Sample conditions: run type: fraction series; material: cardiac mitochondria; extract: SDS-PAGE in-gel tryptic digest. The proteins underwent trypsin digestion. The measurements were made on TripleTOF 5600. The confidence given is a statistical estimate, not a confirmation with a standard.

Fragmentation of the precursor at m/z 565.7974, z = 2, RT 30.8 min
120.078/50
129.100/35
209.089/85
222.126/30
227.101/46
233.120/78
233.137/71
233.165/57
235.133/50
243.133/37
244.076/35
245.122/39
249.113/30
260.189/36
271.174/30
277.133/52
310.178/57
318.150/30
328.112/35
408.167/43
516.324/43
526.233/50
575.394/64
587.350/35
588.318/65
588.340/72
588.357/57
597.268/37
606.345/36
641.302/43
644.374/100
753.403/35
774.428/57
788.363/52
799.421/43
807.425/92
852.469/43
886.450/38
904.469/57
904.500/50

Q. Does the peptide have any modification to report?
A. Negative.

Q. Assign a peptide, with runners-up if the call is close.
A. EPPYGADILR 0.99

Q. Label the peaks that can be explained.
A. 516.324 -> y4; 587.350 -> y5; 644.374 -> y6; 807.425 -> y7; 904.500 -> y8; 227.101 -> b2; 271.174 -> y2-NH3; 209.089 -> b2-H2O; 526.233 -> b5-H2O; 597.268 -> b6-H2O

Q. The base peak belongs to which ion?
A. At m/z 644.374 the ion is y6, which denotes the last 6 residues (GADILR), charge 1+.